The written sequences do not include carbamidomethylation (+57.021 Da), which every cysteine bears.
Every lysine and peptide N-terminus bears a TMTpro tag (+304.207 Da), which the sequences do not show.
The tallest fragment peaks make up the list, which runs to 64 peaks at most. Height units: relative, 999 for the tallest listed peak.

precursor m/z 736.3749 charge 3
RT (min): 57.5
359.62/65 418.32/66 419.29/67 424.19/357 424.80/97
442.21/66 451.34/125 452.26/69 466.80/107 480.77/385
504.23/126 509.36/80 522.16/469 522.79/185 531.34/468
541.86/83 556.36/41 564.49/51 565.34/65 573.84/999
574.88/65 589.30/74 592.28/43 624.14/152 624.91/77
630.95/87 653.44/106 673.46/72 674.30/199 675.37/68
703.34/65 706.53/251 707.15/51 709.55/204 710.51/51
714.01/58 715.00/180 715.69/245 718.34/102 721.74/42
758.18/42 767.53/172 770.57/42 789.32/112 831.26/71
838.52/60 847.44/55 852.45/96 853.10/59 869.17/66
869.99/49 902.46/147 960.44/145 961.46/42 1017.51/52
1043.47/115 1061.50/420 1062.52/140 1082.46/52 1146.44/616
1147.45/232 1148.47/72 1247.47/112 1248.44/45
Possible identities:
  FHEEITPM(+15.99)LDGITNNR | 99%
PTMs: oxidation on M8
Calculated monoisotopic mass: 2206.1013 Da
Intensity explained: 60%
Bonds covered: 9 of 15
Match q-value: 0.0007
Observed mass: 2206.103 Da
Assigned peaks: 573.84 -> y10^2+ | 1146.44 -> y10 | 531.34 -> b6^2+ | 1061.50 -> b6 | 480.77 -> b5^2+ | 424.19 -> a1 | 1147.45 -> y10 M+1 | 674.30 -> y6 | 767.53 -> b10^2+ | 624.14 -> y11^2+ | 902.46 -> y8 | 960.44 -> b5 | 1062.52 -> b6 M+1 | 504.23 -> y4 | 1043.47 -> b6-H2O | 1247.47 -> y11 | 789.32 -> y7 | 653.44 -> b8^2+ | 718.34 -> b3 | 852.45 -> b12^2+ | 589.30 -> b2 | 675.37 -> y6 M+1 | 359.62 -> b3^2+ | 847.44 -> b4 | 1248.44 -> y11 M+1 | 961.46 -> b5 M+1

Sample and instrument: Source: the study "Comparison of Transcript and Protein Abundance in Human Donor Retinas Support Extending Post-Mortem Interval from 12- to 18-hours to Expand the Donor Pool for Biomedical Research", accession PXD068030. The sample under study is from Homo sapiens. Experimental condition: material: retina (macular punch inferior to fovea); mixed in multiplex: post-mortem interval 12 h and 18 h, 7 donors; fraction: high pH fraction 22% acetonitrile. Digestion protease: trypsin. Fragmentation by CID; spectra measured on Orbitrap Eclipse. Fragment m/z values are accurate only to about 0.5.